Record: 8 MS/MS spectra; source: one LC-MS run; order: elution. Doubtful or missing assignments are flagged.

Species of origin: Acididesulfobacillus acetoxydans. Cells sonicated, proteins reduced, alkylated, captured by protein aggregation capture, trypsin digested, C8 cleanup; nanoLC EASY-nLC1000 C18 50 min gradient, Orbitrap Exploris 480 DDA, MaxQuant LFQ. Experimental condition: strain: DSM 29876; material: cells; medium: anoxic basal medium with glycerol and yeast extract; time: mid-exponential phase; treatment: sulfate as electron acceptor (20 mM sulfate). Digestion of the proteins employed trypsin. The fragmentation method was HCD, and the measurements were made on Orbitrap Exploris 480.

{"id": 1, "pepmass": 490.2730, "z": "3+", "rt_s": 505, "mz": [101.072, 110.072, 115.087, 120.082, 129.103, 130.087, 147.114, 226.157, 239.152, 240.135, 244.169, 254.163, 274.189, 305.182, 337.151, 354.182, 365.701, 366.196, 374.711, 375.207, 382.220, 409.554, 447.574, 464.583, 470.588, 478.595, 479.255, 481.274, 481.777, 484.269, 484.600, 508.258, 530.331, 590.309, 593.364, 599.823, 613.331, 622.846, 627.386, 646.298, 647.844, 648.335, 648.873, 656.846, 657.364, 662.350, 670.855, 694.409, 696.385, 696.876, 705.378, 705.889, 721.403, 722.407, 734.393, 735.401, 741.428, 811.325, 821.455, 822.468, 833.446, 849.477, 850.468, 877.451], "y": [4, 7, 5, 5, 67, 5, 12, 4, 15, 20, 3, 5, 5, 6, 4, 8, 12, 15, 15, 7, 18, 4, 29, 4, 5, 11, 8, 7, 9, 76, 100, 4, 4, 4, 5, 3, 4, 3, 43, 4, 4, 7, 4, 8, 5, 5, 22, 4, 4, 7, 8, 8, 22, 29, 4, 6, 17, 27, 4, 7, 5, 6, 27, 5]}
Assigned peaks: no ion series assigned
Leading candidate: no peptide assigned

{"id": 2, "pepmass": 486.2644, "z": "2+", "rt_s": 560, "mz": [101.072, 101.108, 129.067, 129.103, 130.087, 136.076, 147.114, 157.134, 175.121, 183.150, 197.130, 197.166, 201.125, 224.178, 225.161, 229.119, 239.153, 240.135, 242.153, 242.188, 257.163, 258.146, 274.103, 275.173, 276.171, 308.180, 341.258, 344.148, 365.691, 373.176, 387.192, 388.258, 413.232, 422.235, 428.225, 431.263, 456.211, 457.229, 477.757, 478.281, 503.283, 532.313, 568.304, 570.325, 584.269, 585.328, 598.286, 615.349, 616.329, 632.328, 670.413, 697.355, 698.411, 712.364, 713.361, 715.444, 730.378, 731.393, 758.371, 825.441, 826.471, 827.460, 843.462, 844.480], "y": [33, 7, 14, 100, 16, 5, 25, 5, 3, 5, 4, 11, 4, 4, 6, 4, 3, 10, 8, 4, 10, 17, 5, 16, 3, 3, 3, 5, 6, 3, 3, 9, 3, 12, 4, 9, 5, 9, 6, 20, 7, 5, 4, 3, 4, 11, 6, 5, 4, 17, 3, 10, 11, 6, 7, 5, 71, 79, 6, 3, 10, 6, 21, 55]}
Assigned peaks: 147.114 y1; 275.173 y2; 431.263 y4; 532.313 y5; 615.349 y6; 308.180 y6(2+); 730.378 y7; 365.691 y7(2+); 843.462 y8; 422.235 y8(2+); 129.067 b2; 242.153 b3; 598.286 b7; 697.355 b8; 129.103 y1-H2O; 130.087 y1-NH3; 257.163 y2-H2O; 258.146 y2-NH3; 712.364 y7-H2O; 413.232 y8-H2O(2+); 101.072 a2; 101.108 immonium K
Leading candidate: GALDT[Dehydrated]TGVQK
Confidence: 75%
Next best: GALD[Dehydrated]TTGVQK, probability 10%

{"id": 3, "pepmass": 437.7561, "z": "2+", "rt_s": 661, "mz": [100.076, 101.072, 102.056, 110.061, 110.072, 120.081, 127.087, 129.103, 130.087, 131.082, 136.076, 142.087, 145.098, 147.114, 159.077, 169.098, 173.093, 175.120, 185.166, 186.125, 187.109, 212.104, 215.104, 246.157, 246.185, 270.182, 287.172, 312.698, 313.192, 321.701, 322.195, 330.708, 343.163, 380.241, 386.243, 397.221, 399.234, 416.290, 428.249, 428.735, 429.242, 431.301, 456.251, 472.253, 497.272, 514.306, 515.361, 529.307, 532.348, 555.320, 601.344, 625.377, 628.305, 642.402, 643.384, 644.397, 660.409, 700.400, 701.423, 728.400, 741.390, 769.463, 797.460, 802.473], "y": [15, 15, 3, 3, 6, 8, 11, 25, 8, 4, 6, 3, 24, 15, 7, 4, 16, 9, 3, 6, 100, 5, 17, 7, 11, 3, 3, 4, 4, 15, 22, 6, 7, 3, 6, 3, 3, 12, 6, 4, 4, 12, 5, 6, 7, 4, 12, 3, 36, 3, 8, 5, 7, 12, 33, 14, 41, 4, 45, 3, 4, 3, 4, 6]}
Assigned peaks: 147.114 y1; 246.185 y2; 431.301 y4; 532.348 y5; 660.409 y6; 330.708 y6(2+); 380.241 y7(2+); 215.104 b2; 343.163 b3; 728.400 b7; 129.103 y1-H2O; 130.087 y1-NH3; 642.402 y6-H2O; 643.384 y6-NH3; 321.701 y6-H2O(2+); 322.195 y6-NH3(2+); 187.109 a2; 700.400 a7; 429.242 precursor-NH3(2+); 131.082 int. TG-CO; 159.077 int. TG; 186.125 int. GK; 287.172 int. TGK; 386.243 int. TGKV; 101.072 immonium Q
Leading candidate: DVQTGKVK
Confidence: 99%
Calculated monoisotopic mass: 873.4920 Da | Mass error: +6.5 ppm | Order taken from the database: G5-K6

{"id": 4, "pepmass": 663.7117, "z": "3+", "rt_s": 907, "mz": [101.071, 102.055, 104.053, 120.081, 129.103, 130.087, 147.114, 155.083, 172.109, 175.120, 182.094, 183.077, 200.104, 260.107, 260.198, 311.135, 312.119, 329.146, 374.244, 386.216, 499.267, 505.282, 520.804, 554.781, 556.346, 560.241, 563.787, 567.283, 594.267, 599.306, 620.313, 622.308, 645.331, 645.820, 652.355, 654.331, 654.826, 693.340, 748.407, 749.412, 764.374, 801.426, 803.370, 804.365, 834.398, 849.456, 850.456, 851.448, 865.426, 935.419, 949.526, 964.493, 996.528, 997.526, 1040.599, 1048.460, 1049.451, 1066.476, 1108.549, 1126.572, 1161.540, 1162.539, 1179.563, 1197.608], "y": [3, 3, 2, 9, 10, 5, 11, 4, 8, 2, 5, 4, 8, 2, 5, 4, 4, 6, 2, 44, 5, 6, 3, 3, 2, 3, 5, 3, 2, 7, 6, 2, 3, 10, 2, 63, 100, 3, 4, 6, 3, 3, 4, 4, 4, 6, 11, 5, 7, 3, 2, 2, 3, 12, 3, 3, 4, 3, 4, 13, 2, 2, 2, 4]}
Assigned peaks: 147.114 y1; 556.346 y6; 1040.599 y10; 520.804 y10(2+); 652.355 b6; 749.412 b7; 949.526 b9; 801.426 b15(2+); 129.103 y1-H2O; 130.087 y1-NH3; 849.456 b16-NH3(2+)
Leading candidate: NPIGRNPVTPW[Oxidation]GKPALGAK
Confidence: 35%

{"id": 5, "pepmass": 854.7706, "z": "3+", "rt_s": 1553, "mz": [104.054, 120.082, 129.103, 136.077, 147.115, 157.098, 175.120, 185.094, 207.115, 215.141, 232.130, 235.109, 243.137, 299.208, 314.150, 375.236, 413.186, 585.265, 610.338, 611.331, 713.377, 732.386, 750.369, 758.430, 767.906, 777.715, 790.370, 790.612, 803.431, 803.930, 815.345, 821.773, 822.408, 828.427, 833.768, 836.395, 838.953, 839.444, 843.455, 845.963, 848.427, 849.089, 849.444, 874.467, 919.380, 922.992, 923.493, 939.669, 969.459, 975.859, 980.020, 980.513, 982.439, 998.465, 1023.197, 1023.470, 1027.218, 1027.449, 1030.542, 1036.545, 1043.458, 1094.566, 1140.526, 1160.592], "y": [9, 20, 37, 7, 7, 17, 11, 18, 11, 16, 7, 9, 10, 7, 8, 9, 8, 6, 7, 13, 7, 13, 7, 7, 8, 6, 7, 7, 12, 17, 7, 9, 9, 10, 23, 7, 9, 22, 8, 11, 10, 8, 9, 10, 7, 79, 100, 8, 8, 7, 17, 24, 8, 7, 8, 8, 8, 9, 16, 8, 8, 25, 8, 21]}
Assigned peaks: 175.120 y1; 375.236 y3; 732.386 y14(2+); 767.906 y15(2+); 803.431 y16(2+); 838.953 y17(2+); 874.467 y18(2+); 922.992 y19(2+); 980.020 y20(2+); 1030.542 y21(2+); 1094.566 y23(2+); 243.137 b2; 1036.545 b22(2+); 413.186 b4-H2O; 585.265 b6-H2O; 215.141 a2; 848.427 precursor-H2O(3+); 104.054 immonium M; 136.077 immonium Y; 803.930 y16(2+) isotope; 923.493 y19(2+) isotope; 980.513 y20(2+) isotope
Leading candidate: ELMGATNPAAAAPGSVRGSYGIDISR with an M+1 precursor
Confidence: 90%
Calculated monoisotopic mass: 2560.2704 Da | Order taken from the database: E1-L2, G4-A5, P13-I22, I24-S25

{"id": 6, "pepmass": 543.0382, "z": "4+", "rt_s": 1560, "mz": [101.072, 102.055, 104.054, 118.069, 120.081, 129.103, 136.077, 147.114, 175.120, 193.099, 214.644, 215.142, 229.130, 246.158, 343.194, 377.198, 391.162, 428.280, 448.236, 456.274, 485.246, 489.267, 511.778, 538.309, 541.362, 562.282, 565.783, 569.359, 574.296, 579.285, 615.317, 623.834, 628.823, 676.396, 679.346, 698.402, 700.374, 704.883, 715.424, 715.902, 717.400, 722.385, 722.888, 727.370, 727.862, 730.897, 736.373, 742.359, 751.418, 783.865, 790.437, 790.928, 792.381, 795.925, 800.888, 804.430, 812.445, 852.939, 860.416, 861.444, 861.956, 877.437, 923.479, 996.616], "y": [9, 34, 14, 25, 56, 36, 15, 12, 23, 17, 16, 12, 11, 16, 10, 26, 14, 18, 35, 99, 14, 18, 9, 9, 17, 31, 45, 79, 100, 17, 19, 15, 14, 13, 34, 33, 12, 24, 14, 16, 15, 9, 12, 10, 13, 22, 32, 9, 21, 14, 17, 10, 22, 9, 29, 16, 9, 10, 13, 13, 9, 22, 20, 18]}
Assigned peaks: 175.120 y1; 246.158 y2; 377.198 y3; 448.236 y4; 562.282 y5; 877.437 y8; 574.296 y10(2+); 623.834 y11(2+); 679.346 y12(2+); 736.373 y13(2+); 800.888 y14(2+); 343.194 b2; 456.274 b3; 569.359 b4; 698.402 b5; 812.445 b6; 923.479 b7; 511.778 b8(2+); 730.897 b12(2+); 804.430 b13(2+); 229.130 y2-NH3; 860.416 y8-NH3; 565.783 y10-NH3(2+); 615.317 y11-NH3(2+); 727.862 y13-NH3(2+); 792.381 y14-NH3(2+); 722.385 b12-NH3(2+); 852.939 b14-NH3(2+); 428.280 a3; 541.362 a4; 102.055 immonium E; 104.054 immonium M; 120.081 immonium F; 722.888 b12-NH3(2+) isotope
Leading candidate: RWLLENQ[Ammonia-loss]VNRPAFNAMAR
Confidence: 75%
Next best: RWLLENQVN[Ammonia-loss]RPAFNAMAR, probability 10%

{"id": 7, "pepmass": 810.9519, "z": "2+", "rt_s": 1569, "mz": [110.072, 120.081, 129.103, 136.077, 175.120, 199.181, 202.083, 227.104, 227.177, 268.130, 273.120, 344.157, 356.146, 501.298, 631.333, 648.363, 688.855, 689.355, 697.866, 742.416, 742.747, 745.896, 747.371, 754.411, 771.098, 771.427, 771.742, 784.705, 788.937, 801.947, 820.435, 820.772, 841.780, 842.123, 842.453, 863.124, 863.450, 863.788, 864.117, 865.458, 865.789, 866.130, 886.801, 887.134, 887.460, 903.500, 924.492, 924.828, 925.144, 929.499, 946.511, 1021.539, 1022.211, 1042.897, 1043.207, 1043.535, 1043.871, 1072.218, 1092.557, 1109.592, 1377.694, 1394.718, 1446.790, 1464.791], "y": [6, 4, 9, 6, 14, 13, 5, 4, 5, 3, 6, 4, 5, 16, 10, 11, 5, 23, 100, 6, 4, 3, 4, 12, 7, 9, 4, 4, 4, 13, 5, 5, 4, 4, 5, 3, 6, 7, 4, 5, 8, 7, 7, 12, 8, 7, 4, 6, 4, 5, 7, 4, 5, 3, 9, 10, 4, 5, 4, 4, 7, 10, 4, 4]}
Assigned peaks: 175.120 y1; 648.363 y5; 1109.592 y9; 1394.718 y12; 697.866 y12(2+); 754.411 y13(2+); 227.177 b2; 1446.790 b13; 631.333 y5-NH3; 929.499 y8-NH3; 1092.557 y9-NH3; 1377.694 y12-NH3; 688.855 y12-H2O(2+); 689.355 y12-NH3(2+); 745.896 y13-NH3(2+); 842.453 b8-H2O; 199.181 a2; 801.947 precursor-H2O(2+); 136.077 immonium Y
Leading candidate: ILPSTYGQIPGYRR
Confidence: 90%
Calculated monoisotopic mass: 1619.8784 Da | Mass error: +6.7 ppm | Order taken from the database: P3-T5, Y6-I9, P10-R13

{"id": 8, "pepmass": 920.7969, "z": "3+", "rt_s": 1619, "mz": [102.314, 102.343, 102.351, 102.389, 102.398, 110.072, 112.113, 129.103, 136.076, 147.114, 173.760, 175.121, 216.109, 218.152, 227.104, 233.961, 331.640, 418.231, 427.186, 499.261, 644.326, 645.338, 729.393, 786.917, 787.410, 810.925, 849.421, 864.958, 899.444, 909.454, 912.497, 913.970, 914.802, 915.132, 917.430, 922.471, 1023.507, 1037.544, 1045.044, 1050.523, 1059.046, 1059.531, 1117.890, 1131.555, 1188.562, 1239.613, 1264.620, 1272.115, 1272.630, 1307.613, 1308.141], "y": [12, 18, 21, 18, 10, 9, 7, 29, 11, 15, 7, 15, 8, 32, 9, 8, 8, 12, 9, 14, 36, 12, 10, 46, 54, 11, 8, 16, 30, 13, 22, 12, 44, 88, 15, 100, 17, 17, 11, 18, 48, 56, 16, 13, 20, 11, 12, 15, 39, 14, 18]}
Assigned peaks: 147.114 y1; 218.152 y2; 418.231 y4; 644.326 y6; 917.430 y8; 1188.562 y11; 1131.555 y21(2+); 499.261 b4; 729.393 b13(2+); 786.917 b14(2+); 864.958 b16(2+); 922.471 b17(2+); 1023.507 b18(2+); 1272.115 b23(2+); 1307.613 b24(2+); 129.103 y1-H2O; 1308.141 y24-NH3(2+); 913.970 b17-NH3(2+); 1050.523 b19-NH3(2+); 914.802 precursor-H2O(3+); 915.132 precursor-NH3(3+); 227.104 int. PE; 427.186 int. PEAE; 136.076 immonium Y
Leading candidate: QRVDLVAREVYGADGVDW[Oxidation]APEAEAK
Confidence: 40%